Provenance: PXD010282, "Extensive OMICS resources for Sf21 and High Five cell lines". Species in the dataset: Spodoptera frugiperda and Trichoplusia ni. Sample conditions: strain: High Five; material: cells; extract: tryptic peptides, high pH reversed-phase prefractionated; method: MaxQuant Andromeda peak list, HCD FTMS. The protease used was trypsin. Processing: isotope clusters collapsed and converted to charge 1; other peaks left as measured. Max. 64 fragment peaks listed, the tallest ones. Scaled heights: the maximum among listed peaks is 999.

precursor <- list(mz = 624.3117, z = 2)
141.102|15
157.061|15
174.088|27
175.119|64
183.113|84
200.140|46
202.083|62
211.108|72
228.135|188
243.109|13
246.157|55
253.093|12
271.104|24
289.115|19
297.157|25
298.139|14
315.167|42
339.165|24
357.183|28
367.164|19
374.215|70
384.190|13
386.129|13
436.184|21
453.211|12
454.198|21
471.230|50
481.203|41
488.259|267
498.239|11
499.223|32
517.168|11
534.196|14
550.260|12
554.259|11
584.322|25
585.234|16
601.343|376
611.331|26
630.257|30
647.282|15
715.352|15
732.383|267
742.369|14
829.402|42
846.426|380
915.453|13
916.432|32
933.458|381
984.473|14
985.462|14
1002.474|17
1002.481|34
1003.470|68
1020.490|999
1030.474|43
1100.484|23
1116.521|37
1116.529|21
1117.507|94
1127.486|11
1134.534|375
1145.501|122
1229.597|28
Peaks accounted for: y1 175.119, y2 246.157, y3 374.215, y4 488.259, y5 601.343, y6 732.383, y7 846.426, y8 933.458, y9 1020.490, y10 1134.534, b2 228.135, b3 315.167, b6 647.282, b9 1002.474, y4-17 471.230, y5-17 584.322, y6-17 715.352, y7-17 829.402, y8-18 915.453, y8-17 916.432, y9-18 1002.481, y9-17 1003.470, y10-18 1116.521, y10-17 1117.507, b2-17 211.108, b3-18 297.157, b3-17 298.139, b4-18 384.190, b6-17 630.257, a2 200.140, int NS-28 174.088, int NS 202.083, int NQ 243.109, int NSS-18 271.104, int NSS 289.115
Proposed peptide: INSSNMLNQAR 99%
Chemical formula: C49H86N18O18S
Theoretical neutral mass: 1246.6088 Da
Precursor error: +0.0 ppm
Share of listed intensity explained: 85%
From protein: V-type proton ATPase subunit E (LOC113499397, A0A7E5W4T6)
Protein positions: 70-80
Order taken from the database: none